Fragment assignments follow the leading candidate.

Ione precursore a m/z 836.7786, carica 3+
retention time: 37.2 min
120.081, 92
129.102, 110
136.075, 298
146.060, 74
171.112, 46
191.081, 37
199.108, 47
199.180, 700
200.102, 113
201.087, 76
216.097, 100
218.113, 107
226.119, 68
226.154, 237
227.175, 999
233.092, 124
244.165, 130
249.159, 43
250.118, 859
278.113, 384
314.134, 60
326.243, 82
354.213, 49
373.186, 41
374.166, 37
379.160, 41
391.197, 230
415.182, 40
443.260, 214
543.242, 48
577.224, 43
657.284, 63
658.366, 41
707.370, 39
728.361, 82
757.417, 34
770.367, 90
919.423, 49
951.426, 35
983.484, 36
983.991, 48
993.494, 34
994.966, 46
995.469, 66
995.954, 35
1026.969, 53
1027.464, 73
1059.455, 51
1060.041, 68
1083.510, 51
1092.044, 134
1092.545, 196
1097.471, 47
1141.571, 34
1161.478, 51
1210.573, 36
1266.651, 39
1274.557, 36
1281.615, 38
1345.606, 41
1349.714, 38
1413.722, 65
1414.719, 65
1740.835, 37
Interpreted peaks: {"218.11": "y2", "443.26": "y4", "757.42": "y7", "1266.65": "y11", "1413.72": "y12", "1092.04": "y19^2", "728.36": "y19^3", "1141.57": "y20^2", "227.18": "b2", "326.24": "b3", "200.10": "y2-H2O", "201.09": "y2-NH3", "1349.71": "y12-CH4SO", "983.99": "y17-H2O^2", "1060.04": "y19-CH4SO^2", "199.18": "a2", "314.13": "int(PTD)", "354.21": "int(PKQ)", "415.18": "int(PTDT)", "543.24": "int(PTDTQ)", "657.28": "int(PTDTQN)", "120.08": "immonium F", "1092.55": "y19^2 M+1", "1414.72": "y12 M+1"}
Top candidate: IIVPTDTQNIFFM[+15.9949]SKVTNPKQA
Posterior probability: 90%
Mods: oxidation on M13
Formula: C113H182N28O34S
Mass error: +1.8 ppm
Intensity explained: 47%
Protein: Alpha-1-antichymotrypsin (SERPINA3, P01011)
Location: 402-423
Order not shown by the fragments: P4-I10, F12-K15, V16-N18, P19-K20, Q21-A22

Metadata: The sample analysed here came from Homo sapiens. Fragmentation mode: HCD.